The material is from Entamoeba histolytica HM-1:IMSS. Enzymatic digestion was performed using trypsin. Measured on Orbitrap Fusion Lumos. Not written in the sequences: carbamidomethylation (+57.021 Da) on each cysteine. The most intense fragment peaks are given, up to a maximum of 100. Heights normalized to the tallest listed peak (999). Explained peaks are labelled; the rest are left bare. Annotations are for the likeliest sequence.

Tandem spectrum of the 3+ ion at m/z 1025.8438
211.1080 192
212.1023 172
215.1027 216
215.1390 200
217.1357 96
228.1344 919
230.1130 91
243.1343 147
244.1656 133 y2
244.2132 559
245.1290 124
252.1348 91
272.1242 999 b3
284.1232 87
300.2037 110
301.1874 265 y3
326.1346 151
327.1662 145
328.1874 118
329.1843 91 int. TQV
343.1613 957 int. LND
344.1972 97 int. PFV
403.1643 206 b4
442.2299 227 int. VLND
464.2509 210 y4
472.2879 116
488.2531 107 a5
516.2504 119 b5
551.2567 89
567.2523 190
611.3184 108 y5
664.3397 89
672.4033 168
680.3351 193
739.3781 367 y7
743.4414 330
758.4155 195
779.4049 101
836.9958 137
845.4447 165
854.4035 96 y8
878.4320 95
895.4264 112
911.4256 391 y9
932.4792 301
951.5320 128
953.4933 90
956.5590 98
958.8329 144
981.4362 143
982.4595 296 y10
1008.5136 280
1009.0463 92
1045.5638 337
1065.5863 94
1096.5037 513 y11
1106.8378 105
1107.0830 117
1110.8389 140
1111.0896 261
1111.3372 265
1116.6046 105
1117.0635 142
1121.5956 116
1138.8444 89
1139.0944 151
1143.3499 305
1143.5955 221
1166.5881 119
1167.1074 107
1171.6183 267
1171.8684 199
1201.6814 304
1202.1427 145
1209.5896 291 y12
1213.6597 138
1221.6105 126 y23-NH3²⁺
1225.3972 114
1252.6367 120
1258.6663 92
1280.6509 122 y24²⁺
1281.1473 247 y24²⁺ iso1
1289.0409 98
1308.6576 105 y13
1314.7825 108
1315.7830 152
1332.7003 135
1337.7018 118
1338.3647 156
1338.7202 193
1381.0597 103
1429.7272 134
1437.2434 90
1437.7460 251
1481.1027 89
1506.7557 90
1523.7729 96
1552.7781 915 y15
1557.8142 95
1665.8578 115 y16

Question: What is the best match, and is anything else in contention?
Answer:
1) AEAMLTQVLNDSHLPFVINAGDGAFYGPK (firm, 99%)

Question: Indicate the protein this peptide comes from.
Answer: Probable threonine--tRNA ligase, cytoplasmic (EHI_103730, C4LVL5), residues 475 to 503.

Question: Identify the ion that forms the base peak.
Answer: The peak at m/z 272.1242 is b3: the first 3 residues (AEA), charge 1+.

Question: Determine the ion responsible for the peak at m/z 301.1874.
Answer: What appears at m/z 301.1874 is y3, namely the last 3 residues (GPK), charge 1+.

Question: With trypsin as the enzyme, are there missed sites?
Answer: No missed sites.